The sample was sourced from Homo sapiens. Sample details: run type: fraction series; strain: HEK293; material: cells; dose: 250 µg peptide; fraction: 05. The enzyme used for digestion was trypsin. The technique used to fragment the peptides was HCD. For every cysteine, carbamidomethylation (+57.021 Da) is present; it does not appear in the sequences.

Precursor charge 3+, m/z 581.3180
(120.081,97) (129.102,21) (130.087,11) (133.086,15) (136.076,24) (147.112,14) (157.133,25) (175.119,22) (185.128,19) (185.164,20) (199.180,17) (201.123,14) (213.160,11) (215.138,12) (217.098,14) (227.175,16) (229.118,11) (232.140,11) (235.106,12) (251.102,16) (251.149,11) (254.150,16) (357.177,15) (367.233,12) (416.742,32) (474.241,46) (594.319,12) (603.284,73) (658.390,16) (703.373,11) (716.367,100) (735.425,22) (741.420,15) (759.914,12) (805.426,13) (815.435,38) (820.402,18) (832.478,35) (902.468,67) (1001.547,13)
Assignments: 175.119 (y1); 232.140 (y2); 474.241 (y4); 603.284 (y5); 716.367 (y6); 815.435 (y7); 902.468 (y8); 185.128 (b2); 741.420 (b7); 254.150 (b3-H2O); 367.233 (b4-H2O); 157.133 (a2); 185.164 (internal IV-CO); 201.123 (internal SI); 213.160 (internal IV); 229.118 (internal VE); 357.177 (internal VEQ)
Best match: LASIVEQVSVLQ[+0.9840]NQGR
Confidence: 98%
Other possibilities: nothing close
PTMs: deamidation on Q12 | Error: -2.8 ppm | Bond coverage: 9 of 15 | Observed mass: 1740.932 Da | Order not fixed by the main ion series: L1-A2, S3-Q7, N13-Q14